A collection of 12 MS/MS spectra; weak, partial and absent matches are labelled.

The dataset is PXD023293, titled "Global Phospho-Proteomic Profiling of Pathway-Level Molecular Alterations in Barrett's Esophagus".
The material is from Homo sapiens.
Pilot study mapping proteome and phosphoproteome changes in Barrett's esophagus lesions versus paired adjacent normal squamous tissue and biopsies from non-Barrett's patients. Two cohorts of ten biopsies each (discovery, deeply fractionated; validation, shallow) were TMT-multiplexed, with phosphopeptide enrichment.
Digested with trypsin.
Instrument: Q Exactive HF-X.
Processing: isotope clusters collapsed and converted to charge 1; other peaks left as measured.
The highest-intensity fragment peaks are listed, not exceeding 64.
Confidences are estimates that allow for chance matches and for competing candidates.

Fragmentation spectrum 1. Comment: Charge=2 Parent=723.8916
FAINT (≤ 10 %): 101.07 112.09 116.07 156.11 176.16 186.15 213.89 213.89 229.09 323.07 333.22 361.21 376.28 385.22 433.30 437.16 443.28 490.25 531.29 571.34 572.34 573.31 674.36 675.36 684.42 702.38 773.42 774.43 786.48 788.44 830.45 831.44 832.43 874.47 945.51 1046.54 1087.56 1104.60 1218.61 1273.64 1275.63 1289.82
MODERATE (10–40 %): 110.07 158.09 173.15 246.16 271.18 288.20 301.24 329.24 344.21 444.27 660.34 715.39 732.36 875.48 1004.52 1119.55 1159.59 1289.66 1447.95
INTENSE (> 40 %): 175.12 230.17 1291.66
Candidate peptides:
#1 [TMT6plex]-VDESLGTGGNLR | 99%
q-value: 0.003 | Residues whose order the peaks leave open: T7-N10
Peak labels:
* 230.17 = cleaved tag
* 175.12 = y1
* 288.20 = y2
* 444.27 = b2
* 301.24 = a1
* 329.24 = b1
* 660.34 = b4
* 271.18 = y2-NH3
* 158.09 = y1-NH3
* 573.31 = b3
* 112.09 = imm R-NH3
* 874.47 = y9
* 385.22 = y3-NH3
* 830.45 = b6
* 773.42 = b5
* 674.36 = y7
* 229.09 = internal-GGN

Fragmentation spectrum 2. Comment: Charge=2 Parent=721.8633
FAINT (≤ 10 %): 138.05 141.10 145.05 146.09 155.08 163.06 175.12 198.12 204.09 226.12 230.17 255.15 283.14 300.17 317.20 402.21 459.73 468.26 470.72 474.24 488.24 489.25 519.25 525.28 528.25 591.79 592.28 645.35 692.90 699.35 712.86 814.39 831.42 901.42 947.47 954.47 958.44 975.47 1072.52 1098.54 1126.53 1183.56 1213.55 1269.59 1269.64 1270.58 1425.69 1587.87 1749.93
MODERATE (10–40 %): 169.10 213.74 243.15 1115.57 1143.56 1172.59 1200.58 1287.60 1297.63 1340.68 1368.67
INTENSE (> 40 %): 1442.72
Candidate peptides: no confident match

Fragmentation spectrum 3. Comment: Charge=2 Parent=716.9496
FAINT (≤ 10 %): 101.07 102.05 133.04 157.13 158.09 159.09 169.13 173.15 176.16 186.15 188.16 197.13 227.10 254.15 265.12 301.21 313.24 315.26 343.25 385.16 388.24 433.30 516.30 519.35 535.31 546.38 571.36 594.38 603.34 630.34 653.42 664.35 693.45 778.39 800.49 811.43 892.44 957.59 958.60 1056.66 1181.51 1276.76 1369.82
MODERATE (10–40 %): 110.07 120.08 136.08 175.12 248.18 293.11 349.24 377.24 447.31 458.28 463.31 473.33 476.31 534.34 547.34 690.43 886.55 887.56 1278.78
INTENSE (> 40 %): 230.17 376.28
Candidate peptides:
#1 [TMT6plex]-FVAPVGVASK[TMT6plex] | 99%
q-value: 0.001 | Residues whose order the peaks leave open: P4-V5
Peak labels:
* 230.17 = cleaved tag
* 376.28 = y1
* 377.24 = b1
* 476.31 = b2
* 547.34 = b3
* 690.43 = y5
* 534.34 = y3
* 463.31 = y2
* 120.08 = imm F
* 886.55 = y7
* 349.24 = a1
* 800.49 = b6
* 1056.66 = y9
* 957.59 = y8
* 519.35 = a3

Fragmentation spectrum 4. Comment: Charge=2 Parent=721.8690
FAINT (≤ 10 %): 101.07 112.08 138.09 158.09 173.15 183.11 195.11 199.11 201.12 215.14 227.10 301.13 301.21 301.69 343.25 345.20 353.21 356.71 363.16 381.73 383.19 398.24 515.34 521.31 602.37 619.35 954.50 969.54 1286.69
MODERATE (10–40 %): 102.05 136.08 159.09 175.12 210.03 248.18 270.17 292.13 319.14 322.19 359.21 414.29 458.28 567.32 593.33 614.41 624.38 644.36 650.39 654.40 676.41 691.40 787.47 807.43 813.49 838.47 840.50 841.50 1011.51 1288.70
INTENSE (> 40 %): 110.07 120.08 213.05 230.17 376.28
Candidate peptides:
#1 [TMT6plex]-EVWYFGLHY | 99%
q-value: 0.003 | Residues whose order the peaks leave open: H8-Y9
Peak labels:
* 110.07 = imm H
* 230.17 = cleaved tag
* 120.08 = imm F
* 136.08 = imm Y
* 1011.51 = b6
* 159.09 = imm W
* 319.14 = y2
* 644.36 = b3
* 458.28 = b2
* 807.43 = b4
* 359.21 = b1
* 102.05 = imm E
* 954.50 = b5
* 301.13 = y2-H2O

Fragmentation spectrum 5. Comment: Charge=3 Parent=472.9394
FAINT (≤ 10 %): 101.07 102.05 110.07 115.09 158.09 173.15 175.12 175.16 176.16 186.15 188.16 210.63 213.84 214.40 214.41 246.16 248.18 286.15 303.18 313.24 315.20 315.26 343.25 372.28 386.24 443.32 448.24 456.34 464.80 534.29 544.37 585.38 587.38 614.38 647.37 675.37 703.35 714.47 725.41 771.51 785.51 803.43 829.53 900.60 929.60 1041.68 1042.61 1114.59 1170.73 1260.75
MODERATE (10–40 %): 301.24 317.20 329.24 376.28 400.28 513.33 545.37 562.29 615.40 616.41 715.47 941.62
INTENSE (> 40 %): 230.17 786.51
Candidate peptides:
#1 [TMT6plex]-SMNIQTHK[TMT6plex] | 99%
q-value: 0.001 | Residues whose order the peaks leave open: none
Peak labels:
* 230.17 = cleaved tag
* 376.28 = y1
* 562.29 = b3
* 513.33 = y2
* 317.20 = b1
* 110.07 = imm H
* 448.24 = b2
* 614.38 = y3
* 675.37 = b4
* 101.07 = imm Q
* 647.37 = a4
* 725.41 = y4-NH3
* 534.29 = a3
* 803.43 = b5

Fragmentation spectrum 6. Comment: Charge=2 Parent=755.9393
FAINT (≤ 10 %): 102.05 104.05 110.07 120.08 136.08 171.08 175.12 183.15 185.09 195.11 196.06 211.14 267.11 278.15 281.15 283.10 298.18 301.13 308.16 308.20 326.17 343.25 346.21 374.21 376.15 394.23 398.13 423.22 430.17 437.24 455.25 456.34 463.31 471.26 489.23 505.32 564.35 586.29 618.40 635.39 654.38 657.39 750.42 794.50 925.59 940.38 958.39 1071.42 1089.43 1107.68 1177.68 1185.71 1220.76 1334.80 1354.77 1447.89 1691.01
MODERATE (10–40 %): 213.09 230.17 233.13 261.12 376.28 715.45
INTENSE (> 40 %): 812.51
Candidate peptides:
#1 DPIPYLPPLEK[TMT6plex] | 99%
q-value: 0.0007 | Residues whose order the peaks leave open: D1-P2
Peak labels:
* 812.51 = y5
* 261.12 = internal-PY
* 715.45 = y4
* 233.13 = internal-PY-CO
* 230.17 = cleaved tag
* 213.09 = b2
* 376.28 = y1
* 505.32 = y2
* 374.21 = internal-IPY
* 326.17 = b3
* 185.09 = a2
* 618.40 = y3
* 183.15 = internal-PI-CO
* 211.14 = internal-PI
* 136.08 = imm Y
* 308.16 = b3-H2O
* 1185.71 = y8
* 925.59 = y6
* 437.24 = internal-PPLE
* 423.22 = b4
* 586.29 = b5
* 102.05 = imm E
* 471.26 = internal-PIPY
* 308.20 = internal-PIP
* 794.50 = y5-H2O
* 298.18 = a3
* 195.11 = internal-PP

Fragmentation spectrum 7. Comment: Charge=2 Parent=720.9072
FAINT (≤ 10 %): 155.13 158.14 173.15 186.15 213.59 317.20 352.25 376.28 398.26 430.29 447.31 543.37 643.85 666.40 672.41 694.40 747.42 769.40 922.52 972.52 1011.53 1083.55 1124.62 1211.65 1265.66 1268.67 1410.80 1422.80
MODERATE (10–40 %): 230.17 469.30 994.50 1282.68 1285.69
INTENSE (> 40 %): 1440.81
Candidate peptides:
#1 [TMT6plex]-SLLEGQDAK[TMT6plex] plus a sodium ion in place of a proton (+21.982 Da), site not determined | 40%
Peak labels:
* 1440.81 = parent
* 994.50 = b7
* 230.17 = cleaved tag
* 447.31 = y2
* 769.40 = y5
* 317.20 = b1
* 376.28 = y1
* 430.29 = b2
* 543.37 = b3
* 672.41 = b4
* 1011.53 = y7
* 1124.62 = y8

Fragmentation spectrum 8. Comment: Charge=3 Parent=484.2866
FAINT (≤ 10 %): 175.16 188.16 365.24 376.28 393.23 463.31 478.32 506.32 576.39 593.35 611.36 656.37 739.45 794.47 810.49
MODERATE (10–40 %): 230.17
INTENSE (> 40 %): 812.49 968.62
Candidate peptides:
#1 [TMT6plex]-YIM[Oxidation]GYISK[TMT6plex] picked at isotope +2 | 90%
Residues whose order the peaks leave open: M3-G4
Peak labels:
* 230.17 = cleaved tag
* 393.23 = b1
* 576.39 = y3
* 463.31 = y2
* 739.45 = y4
* 506.32 = b2
* 376.28 = y1
* 365.24 = a1
* 478.32 = a2

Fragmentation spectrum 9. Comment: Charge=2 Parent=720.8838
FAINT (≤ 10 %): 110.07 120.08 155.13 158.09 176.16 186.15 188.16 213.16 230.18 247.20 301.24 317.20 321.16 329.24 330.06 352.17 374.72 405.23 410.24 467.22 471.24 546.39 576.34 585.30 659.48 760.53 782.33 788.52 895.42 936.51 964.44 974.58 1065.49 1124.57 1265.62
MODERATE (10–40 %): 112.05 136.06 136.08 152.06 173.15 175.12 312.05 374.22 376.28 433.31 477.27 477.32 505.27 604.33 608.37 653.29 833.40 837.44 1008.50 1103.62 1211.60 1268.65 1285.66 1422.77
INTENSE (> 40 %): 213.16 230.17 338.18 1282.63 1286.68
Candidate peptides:
#1 [TMT6plex]-SGMVDNMTK[TMT6plex] | 99%
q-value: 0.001 | Residues whose order the peaks leave open: D5-N6
Peak labels:
* 230.17 = cleaved tag
* 376.28 = y1
* 505.27 = b3
* 833.40 = b6
* 837.44 = y5
* 477.32 = y2
* 604.33 = b4
* 374.22 = b2
* 477.27 = a3
* 608.37 = y3
* 317.20 = b1
* 1124.57 = y8
* 576.34 = a4
* 1065.49 = b8
* 964.44 = b7
* 936.51 = y6

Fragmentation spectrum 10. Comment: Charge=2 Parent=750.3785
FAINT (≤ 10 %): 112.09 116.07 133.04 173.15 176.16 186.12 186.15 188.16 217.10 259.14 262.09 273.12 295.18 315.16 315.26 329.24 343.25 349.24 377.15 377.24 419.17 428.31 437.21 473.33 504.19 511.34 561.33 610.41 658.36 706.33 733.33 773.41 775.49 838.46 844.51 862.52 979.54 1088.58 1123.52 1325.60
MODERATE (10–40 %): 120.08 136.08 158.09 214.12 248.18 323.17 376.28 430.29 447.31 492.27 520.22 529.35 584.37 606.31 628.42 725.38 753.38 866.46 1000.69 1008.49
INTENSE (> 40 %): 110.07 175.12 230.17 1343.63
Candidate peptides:
#1 [TMT6plex]-FDNFIIC[Carbamidomethyl]ADR | 99%
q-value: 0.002 | Residues whose order the peaks leave open: C7-D9
Peak labels:
* 230.17 = cleaved tag
* 175.12 = y1
* 120.08 = imm F
* 753.38 = b4
* 1008.49 = y8
* 492.27 = b2
* 866.46 = b5
* 606.31 = b3
* 725.38 = a4
* 158.09 = y1-NH3
* 273.12 = y2-NH3
* 377.24 = b1
* 133.04 = imm C(cam)
* 112.09 = imm R-NH3
* 979.54 = b6
* 349.24 = a1
* 377.15 = internal-DNF
* 1123.52 = y9
* 504.19 = y4-NH3
* 838.46 = a5

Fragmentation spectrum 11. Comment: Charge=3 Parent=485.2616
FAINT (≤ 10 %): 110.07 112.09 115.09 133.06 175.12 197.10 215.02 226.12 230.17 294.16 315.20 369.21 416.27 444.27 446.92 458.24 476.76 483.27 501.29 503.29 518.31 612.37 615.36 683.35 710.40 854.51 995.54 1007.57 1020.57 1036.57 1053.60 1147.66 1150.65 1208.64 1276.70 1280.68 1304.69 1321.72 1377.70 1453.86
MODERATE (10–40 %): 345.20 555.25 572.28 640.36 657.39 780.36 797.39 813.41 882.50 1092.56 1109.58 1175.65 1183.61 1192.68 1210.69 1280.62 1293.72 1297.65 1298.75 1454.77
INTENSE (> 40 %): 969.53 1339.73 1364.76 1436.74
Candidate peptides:
#1 [TMT6plex]-DVGRPQPGREN | 99%
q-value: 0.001 | Residues whose order the peaks leave open: P5-Q6, P7-G8
Peak labels:
* 657.39 = b4
* 640.36 = b4-NH3
* 572.28 = y5
* 1092.56 = y10-NH3
* 345.20 = b1
* 1293.72 = a10
* 882.50 = b6
* 1109.58 = y10
* 797.39 = y7
* 780.36 = y7-NH3
* 1175.65 = b9-NH3
* 555.25 = y5-NH3
* 1192.68 = b9
* 230.17 = cleaved tag
* 444.27 = b2
* 1036.57 = b8
* 854.51 = a6
* 501.29 = b3
* 1321.72 = b10
* 112.09 = imm R-NH3
* 1304.69 = b10-NH3
* 133.06 = y1
* 416.27 = a2
* 369.21 = b5-NH3^2

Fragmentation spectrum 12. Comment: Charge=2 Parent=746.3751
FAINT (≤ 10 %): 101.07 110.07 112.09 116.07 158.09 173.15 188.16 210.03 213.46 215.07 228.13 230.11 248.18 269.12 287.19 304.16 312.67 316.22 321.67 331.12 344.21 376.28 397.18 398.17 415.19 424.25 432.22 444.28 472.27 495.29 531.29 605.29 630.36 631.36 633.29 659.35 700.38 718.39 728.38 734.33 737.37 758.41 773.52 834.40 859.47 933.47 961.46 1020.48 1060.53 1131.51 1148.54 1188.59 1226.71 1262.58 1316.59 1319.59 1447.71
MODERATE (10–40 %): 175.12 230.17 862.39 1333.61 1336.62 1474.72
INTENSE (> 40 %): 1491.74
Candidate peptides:
#1 [TMT6plex]-NQ[Deamidated]C[Carbamidomethyl]TQVVQER | 90%
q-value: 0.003 | Residues whose order the peaks leave open: Q2-C3
Peak labels:
* 1491.74 = parent
* 175.12 = y1
* 230.17 = cleaved tag
* 862.39 = b5
* 961.46 = b6
* 344.21 = b1
* 1060.53 = b7
* 1148.54 = y9
* 158.09 = y1-NH3
* 734.33 = b4
* 101.07 = imm Q
* 633.29 = b3
* 737.37 = parent-H2O^2
* 859.47 = y7
* 531.29 = y4
* 415.19 = y3-NH3
* 1188.59 = b8
* 316.22 = a1
* 758.41 = y6
* 112.09 = imm R-NH3
* 630.36 = y5
* 605.29 = a3
* 834.40 = a5
* 933.47 = a6
* 304.16 = y2
* 1131.51 = y9-NH3
* 432.22 = y3